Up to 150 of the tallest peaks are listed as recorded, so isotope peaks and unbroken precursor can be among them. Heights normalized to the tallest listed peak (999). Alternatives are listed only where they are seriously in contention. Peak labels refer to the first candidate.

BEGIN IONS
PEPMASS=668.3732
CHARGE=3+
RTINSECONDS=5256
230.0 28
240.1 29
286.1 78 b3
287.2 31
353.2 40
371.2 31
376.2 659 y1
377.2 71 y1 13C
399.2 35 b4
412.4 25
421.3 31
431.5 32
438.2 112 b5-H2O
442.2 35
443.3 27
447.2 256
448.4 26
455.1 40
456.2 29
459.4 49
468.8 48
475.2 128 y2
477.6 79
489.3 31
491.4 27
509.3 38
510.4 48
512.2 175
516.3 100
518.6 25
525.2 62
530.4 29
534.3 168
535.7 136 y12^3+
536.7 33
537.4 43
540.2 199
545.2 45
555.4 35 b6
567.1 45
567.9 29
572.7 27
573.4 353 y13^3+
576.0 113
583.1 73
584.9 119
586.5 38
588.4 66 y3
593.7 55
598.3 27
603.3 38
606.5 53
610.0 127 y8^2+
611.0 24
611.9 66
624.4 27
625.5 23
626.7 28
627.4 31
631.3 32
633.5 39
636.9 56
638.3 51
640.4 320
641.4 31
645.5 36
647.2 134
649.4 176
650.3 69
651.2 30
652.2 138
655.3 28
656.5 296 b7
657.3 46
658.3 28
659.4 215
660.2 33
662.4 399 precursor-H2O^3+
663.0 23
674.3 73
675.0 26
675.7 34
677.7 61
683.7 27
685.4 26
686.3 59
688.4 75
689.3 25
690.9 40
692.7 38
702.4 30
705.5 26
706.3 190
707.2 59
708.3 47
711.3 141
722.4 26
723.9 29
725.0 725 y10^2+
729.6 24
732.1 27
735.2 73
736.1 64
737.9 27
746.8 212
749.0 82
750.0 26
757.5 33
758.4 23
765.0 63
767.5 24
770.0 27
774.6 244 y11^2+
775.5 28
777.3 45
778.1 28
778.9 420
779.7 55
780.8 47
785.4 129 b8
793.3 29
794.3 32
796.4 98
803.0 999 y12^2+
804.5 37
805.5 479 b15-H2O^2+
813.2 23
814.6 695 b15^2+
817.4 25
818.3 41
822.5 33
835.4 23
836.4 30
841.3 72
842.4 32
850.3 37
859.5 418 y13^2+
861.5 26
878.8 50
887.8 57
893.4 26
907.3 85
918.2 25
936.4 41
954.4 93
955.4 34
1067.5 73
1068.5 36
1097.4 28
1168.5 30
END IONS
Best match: EGVIGVTEEQVHHIVK(tmt)
Conf.: confident
Mods: a TMT 6/10/11-plex tag on K16 | Chemical formula: C86[13C]4H148N23[15N]O27 | Calculated mass: 2002.1050 Da | Precursor error: -3.6 ppm | Intensity explained: 45% | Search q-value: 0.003 | Protein match: SUN domain-containing protein 2 (SUN2, Q9UH99) | Residues the ladder does not order: E1-V3, E9-H13

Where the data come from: Source organism: Homo sapiens. Proteins were proteolysed with trypsin. Measured on Orbitrap Fusion (CID). Expect fragment mass errors of up to 0.5 m/z.